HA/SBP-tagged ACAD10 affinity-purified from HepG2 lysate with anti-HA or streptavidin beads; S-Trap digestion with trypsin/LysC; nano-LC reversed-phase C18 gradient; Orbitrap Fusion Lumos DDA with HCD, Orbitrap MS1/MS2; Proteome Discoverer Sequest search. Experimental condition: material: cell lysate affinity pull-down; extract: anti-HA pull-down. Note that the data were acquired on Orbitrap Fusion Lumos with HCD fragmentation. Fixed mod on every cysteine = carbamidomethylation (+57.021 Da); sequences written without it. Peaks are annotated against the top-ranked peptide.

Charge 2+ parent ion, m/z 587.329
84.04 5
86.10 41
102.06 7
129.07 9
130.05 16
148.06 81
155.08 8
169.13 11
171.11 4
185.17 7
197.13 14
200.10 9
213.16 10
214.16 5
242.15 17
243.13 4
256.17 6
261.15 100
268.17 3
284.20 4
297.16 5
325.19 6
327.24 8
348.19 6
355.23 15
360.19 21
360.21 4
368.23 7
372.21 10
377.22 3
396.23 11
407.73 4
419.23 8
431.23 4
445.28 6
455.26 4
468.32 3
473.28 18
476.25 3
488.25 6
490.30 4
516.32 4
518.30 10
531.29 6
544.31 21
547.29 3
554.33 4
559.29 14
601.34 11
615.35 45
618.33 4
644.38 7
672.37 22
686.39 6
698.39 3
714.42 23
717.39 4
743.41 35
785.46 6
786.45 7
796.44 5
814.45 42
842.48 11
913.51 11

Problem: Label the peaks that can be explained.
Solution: y1 (148.06); y2 (261.15); y3 (360.21); b2 (129.07); b3 (200.10); b4 (297.16); b5 (396.23); b6 (559.29); b7 (672.37); b8 (743.41); b9 (814.45); b10 (913.51); y1-18 (130.05); y2-18 (243.13); b9-18 (796.44); a5 (368.23); a6 (531.29); a7 (644.38); a9 (786.45); int(PV-28) (169.13); int(AV) (171.11); int(VL-28) (185.17); int(PV) (197.13); int(VL) (213.16); int(AAV) (242.15); int(LAA) (256.17); int(APV) (268.17); int(AVL) (284.20); int(GAPV) (325.19); int(YLA) (348.19); int(LAAV) (355.23); int(PVY) (360.19); int(YLAA) (419.23); int(APVY) (431.23); int(PVYL) (473.28); int(PVYLA) (544.31); int(PVYLAA) (615.35); immonium E-18 (84.04); immonium L/I (86.10); immonium E (102.06)

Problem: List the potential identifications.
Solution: AGAPVYLAAVLE
P(correct): 0.99